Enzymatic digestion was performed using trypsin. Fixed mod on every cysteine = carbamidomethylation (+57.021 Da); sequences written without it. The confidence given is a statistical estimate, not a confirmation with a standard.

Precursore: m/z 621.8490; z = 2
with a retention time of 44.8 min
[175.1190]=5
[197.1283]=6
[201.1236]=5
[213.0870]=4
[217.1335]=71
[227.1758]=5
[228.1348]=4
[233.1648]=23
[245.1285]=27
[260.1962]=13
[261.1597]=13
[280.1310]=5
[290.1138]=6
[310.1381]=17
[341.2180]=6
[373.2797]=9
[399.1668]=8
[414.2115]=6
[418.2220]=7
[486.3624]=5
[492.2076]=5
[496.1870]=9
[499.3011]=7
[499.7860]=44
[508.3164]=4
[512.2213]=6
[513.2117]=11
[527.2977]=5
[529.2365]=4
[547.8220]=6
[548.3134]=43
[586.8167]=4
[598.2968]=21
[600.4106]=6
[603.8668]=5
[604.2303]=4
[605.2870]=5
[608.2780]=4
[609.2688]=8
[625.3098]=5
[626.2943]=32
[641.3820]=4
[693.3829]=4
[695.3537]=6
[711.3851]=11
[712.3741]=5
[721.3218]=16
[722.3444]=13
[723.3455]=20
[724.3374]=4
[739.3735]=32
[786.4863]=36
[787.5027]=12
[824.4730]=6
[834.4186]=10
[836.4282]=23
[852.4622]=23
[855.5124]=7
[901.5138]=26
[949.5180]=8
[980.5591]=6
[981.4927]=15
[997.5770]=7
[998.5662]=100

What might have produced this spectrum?
FPPN(+0.98)WNILIK (99%)

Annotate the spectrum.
[(998.5662, "y8"), (217.1335, "a2"), (499.7860, "y8^2"), (548.3134, "y9^2"), (786.4863, "y6"), (739.3735, "internal PN(+0.98)WNIL"), (626.2943, "internal PN(+0.98)WNI"), (245.1285, "b2"), (901.5138, "y7"), (723.3455, "internal PPN(+0.98)WNI"), (310.1381, "internal PPN(+0.98)"), (260.1962, "y2"), (513.2117, "internal PN(+0.98)WN"), (373.2797, "y3"), (399.1668, "internal PN(+0.98)W"), (600.4106, "y5"), (341.2180, "internal NIL"), (414.2115, "internal WNI"), (486.3624, "y4"), (227.1758, "internal IL"), (527.2977, "internal WNIL"), (228.1348, "internal NI"), (213.0870, "internal PN(+0.98)"), (529.2365, "internal N(+0.98)WNI")]

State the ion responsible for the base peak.
You are looking at y8 at m/z 998.5662, which corresponds to the last 8 residues (PNWNILIK), charge 1+.

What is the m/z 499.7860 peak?
m/z: 499.7860 | Ion: y8^2 | Description: the last 8 residues (PNWNILIK), charge 2+

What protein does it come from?
Mucin-7 (MUC7, A0A8U0V1Y4, Mustela putorius), residues 51 to 60 (not unique: other genes encoding it, 1).